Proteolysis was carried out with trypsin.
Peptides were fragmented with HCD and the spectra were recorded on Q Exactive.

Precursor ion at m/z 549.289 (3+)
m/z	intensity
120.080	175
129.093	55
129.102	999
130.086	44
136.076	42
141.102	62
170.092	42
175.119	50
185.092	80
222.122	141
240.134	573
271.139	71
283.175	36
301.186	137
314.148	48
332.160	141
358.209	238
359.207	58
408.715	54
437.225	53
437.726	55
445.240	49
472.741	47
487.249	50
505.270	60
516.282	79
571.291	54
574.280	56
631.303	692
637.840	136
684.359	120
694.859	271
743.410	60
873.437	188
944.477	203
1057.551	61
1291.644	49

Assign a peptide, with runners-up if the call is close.
EKPSFLAK(+114.04)GSEGPGK
Reliability: 0.99
Other possibilities: none

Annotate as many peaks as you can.
120.080 [imm F], 129.102 [y_1-H2O], 130.086 [y_1-NH3], 185.092 [int PS], 240.134 [b_2-H2O], 283.175 [y_3-H2O], 301.186 [y_3], 314.148 [int PSF-H2O], 332.160 [int PSF], 358.209 [y_4], 437.225 [y_8++], 437.726 [y_8++ isotope], 445.240 [int PSFL], 472.741 [y_9++], 487.249 [y_5], 516.282 [int PSFLA], 571.291 [b_5-H2O], 574.280 [y_6], 631.303 [y_7], 694.859 [y_13++], 873.437 [y_8], 944.477 [y_9], 1057.551 [y_10]

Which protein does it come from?
Class E basic helix-loop-helix protein 40 (Bhlhe40, O35185), residues 203 to 217.

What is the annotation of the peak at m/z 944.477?
The peak at m/z 944.477 is assigned to y_9, which represents the last 9 residues (AKGSEGPGK), charge 1+.